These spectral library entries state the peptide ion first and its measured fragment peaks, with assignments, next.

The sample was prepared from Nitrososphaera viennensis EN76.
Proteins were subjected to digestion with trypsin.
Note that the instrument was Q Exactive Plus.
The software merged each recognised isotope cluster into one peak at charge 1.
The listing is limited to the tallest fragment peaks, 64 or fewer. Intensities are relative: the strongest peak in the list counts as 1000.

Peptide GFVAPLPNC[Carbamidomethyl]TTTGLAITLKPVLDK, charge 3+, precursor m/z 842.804
177.102 → 168 "a_2"
183.149 → 121 "internal-PL-CO"
205.097 → 333 "b_2"
211.144 → 64 "internal-PL"
212.103 → 55 "internal-PN"
231.113 → 14
259.144 → 115
262.139 → 41 "y_2"
268.165 → 22 "internal-VAP"
276.134 → 21
282.182 → 21 "internal-APL"
304.165 → 643 "b_3"
310.212 → 16 "internal-PVL"
330.182 → 19
347.208 → 37 "a_4"
372.134 → 52 "internal-PNC[Carbamidomethyl]"
372.227 → 23
375.199 → 101 "b_4"
382.172 → 14
425.239 → 32 "internal-PVLD"
443.262 → 41
472.254 → 22 "b_5"
473.182 → 26 "internal-PNC[Carbamidomethyl]T"
553.338 → 19 "y_5-H2O"
556.221 → 16
557.343 → 14 "a_6"
571.345 → 326 "y_5"
574.228 → 13 "internal-PNC[Carbamidomethyl]TT"
585.339 → 31 "b_6"
657.265 → 17
699.440 → 94 "y_6"
718.409 → 22
812.521 → 53 "y_7"
845.380 → 29
865.982 → 23 "y_16²⁺"
866.495 → 22
898.476 → 17
913.572 → 188 "y_8"
916.418 → 49
923.019 → 20 "y_17²⁺"
963.523 → 19
1013.475 → 13
1026.653 → 67 "y_9"
1029.501 → 45
1097.696 → 99 "y_10"
1126.554 → 43
1130.550 → 15
1197.598 → 15
1210.783 → 26 "y_11"
1225.623 → 14
1243.624 → 13
1267.802 → 91 "y_12"
1368.851 → 68 "y_13"
1371.727 → 26
1469.890 → 61 "y_14"
1570.934 → 62 "y_15"
1730.962 → 16 "y_16"
1846.017 → 13
1924.059 → 44 "y_18-H2O"
1942.068 → 1000 "y_18"
2055.147 → 85 "y_19"
2135.180 → 17 "b_21-NH3"
2152.205 → 337 "b_21"
2223.237 → 139 "y_21"
Estimated confidence: very high

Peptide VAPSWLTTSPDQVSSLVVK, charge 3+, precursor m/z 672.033
300.117 → 14 "internal-SPD"
317.145 → 15
341.146 → 163 "internal-PDQ"
345.249 → 58 "y_3"
353.161 → 64 "internal-PSW-H2O"
355.190 → 20
371.171 → 131 "internal-PSW"
374.209 → 16
387.223 → 46 "internal-VSSL"
411.225 → 12
428.177 → 44 "internal-SPDQ"
440.216 → 15 "internal-PDQV"
456.258 → 55
458.334 → 14 "y_4"
466.245 → 21
484.257 → 115 "internal-PSWL"
486.291 → 19
523.263 → 19 "b_5-H2O"
527.794 → 90 "y_10-NH3²⁺"
541.276 → 23 "b_5"
545.367 → 95 "y_5"
555.296 → 22
567.292 → 56
571.294 → 21
585.303 → 74 "internal-PSWLT"
626.367 → 19 "a_6"
630.268 → 10
632.398 → 768 "y_6"
650.338 → 39
654.361 → 141 "b_6"
662.859 → 10
668.340 → 77
711.351 → 14
719.359 → 10
731.466 → 342 "y_7"
737.375 → 55
755.372 → 39
755.379 → 83
773.378 → 54
820.920 → 25
826.422 → 33
838.443 → 19 "b_8-H2O"
841.510 → 16 "y_8-H2O"
842.494 → 16 "y_8-NH3"
856.449 → 11 "b_8"
859.526 → 182 "y_8"
907.469 → 10
925.473 → 41 "b_9-H2O"
974.554 → 127 "y_9"
1071.604 → 1000 "y_10"
1158.637 → 215 "y_11"
1226.663 → 28
1259.685 → 75 "y_12"
1283.613 → 12
1284.636 → 10
1473.773 → 11
2254.038 → 13
2669.649 → 17
3330.714 → 11
Estimated confidence: very high

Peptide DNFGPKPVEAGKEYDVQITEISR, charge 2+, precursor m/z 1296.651
223.247 → 12
226.120 → 12
226.155 → 475 "internal-PK"
230.077 → 46 "b_2"
233.264 → 10
262.150 → 26 "y_2"
265.169 → 10
283.177 → 209 "internal-GPK"
375.238 → 73 "y_3"
430.247 → 51 "internal-FGPK"
463.143 → 12
479.303 → 23
605.331 → 81 "y_5"
608.348 → 17
626.370 → 10
641.303 → 15 "b_6-H2O"
659.315 → 49 "b_6"
679.384 → 15
718.413 → 55 "y_6"
756.368 → 11 "b_7"
827.456 → 14
846.476 → 69 "y_7"
855.445 → 54 "b_8"
945.536 → 426 "y_8"
967.498 → 77 "y_17²⁺"
984.486 → 30 "b_9"
1060.567 → 17 "y_9"
1109.598 → 18
1223.640 → 105 "y_10"
1230.661 → 12
1231.138 → 27
1239.157 → 208 "y_22²⁺"
1275.150 → 40
1279.655 → 11
1280.137 → 11
1287.651 → 74 "precursor-H2O²⁺"
1352.685 → 73 "y_11"
1369.687 → 21 "b_13"
1480.766 → 15 "y_12"
1537.769 → 97 "y_13"
1538.805 → 83
1608.835 → 220 "y_14"
1610.860 → 12
1647.752 → 204 "b_15"
1719.869 → 30 "y_15-H2O"
1737.874 → 212 "y_15"
1913.788 → 35
1915.804 → 21
1933.993 → 1000 "y_17"
1936.014 → 72
1989.004 → 19
2063.066 → 21
2159.155 → 147 "y_19"
2216.160 → 194 "y_20"
2219.106 → 21
2362.236 → 86
2575.281 → 586
Estimated confidence: very high

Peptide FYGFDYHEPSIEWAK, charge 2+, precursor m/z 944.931
130.066 → 62
130.086 → 152 "y_1-NH3"
132.080 → 58
136.076 → 189 "Imm-Y"
147.113 → 473 "y_1"
150.843 → 62
159.092 → 925 "Imm-W"
168.339 → 55
175.119 → 140
201.122 → 68 "y_2-NH3"
218.150 → 568 "y_2"
223.152 → 59
267.110 → 98 "internal-HE"
283.144 → 808 "a_2"
301.131 → 62 "internal-YH"
311.139 → 82 "b_2"
368.160 → 155 "b_3"
404.229 → 433 "y_3"
427.218 → 76 "internal-EPSI"
434.034 → 64
483.189 → 104 "internal-YGFD"
533.276 → 104 "y_4"
749.294 → 177
830.445 → 1000 "y_7"
930.381 → 73 "b_7"
941.469 → 70 "y_8-H2O"
959.487 → 159 "y_8"
1032.490 → 143
1059.424 → 390 "b_8"
1096.544 → 392 "y_9"
1260.599 → 90
1485.635 → 326 "b_12"
1888.869 → 376 "precursor"
Estimated confidence: very high

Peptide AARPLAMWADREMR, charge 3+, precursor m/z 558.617
129.103 → 118
130.065 → 53
134.086 → 26
143.081 → 29 "b_2"
159.092 → 325 "Imm-W"
171.505 → 28
175.119 → 230 "y_1"
183.149 → 51
185.165 → 30
259.303 → 28
296.154 → 162 "y_4²⁺"
299.183 → 152 "b_3"
306.160 → 345 "y_2"
419.246 → 29
580.356 → 136 "b_6"
582.135 → 30
620.826 → 39
671.353 → 56
685.854 → 37
689.332 → 54
711.396 → 40 "b_7"
712.398 → 76
716.383 → 31
760.344 → 96 "y_6-NH3"
946.406 → 41
1084.547 → 34
1375.662 → 212 "y_11"
1673.837 → 1000 "precursor"
Estimated confidence: very high